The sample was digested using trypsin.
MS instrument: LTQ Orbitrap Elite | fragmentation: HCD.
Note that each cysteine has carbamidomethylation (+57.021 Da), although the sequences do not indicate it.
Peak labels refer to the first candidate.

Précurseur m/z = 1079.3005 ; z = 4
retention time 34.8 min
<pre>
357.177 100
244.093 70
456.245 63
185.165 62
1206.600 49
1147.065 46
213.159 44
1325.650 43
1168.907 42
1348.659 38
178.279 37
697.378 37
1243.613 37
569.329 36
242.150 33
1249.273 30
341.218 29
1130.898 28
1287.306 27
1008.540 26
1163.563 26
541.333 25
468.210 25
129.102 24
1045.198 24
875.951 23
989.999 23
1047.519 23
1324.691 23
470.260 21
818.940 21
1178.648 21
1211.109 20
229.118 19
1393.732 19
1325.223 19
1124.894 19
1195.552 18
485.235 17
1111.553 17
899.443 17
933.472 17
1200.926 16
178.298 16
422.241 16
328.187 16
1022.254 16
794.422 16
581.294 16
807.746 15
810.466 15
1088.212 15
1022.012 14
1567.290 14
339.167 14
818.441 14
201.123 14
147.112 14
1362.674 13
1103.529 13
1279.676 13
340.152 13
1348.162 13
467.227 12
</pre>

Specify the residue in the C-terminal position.
The residue is lysine (K).

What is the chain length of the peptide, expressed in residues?
37 residues long.

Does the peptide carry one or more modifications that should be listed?
No modification to report.

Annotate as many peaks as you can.
147.112 → y1 +K
422.241 → y3 +FQ
794.422 → y6 +RSE
1008.540 → y8 +TL
1178.648 → y10 +VA
1279.676 → y11 +T
1393.732 → y12 +N
818.441 → y14^2 +LE
875.951 → y15^2 +D
933.472 → y16^2 +D
989.999 → y17^2 +L
1047.519 → y18^2 +D
1111.553 → y19^2 +Q
1147.065 → y20^2 +A
1211.109 → y21^2 +K
807.746 → y21^3
1168.907 → y30^3
1206.600 → y31^3 +L
1249.273 → y32^3 +Q
213.159 → b2 +VL
341.218 → b3 +Q
456.245 → b4 +D
569.329 → b5 +L
697.378 → b6 +Q
810.466 → b7 +L
129.102 → y1-18
185.165 → a2
541.333 → a5
201.123 → int TV
229.118 → int DL
242.150 → int LQ
244.093 → int QD
357.177 → int LQD
470.260 → int LQDL
485.235 → int QDLQ
818.940 → y14^2 iso1

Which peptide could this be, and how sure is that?
* VLQDLQLDQENQQDLLKAQDLDDLENTVATLRSEFQK (confidence 0.99)

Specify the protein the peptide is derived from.
Leucine zipper transcription factor-like protein 1 (Lztfl1, Q9JHQ5), residues 188 to 224.

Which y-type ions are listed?
y1, y3, y6, y8, y10, y11, y12, y14, y15, y16, y17, y18, y19, y20, y21, y30, y31 and y32.

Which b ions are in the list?
b2, b3, b4, b5, b6 and b7.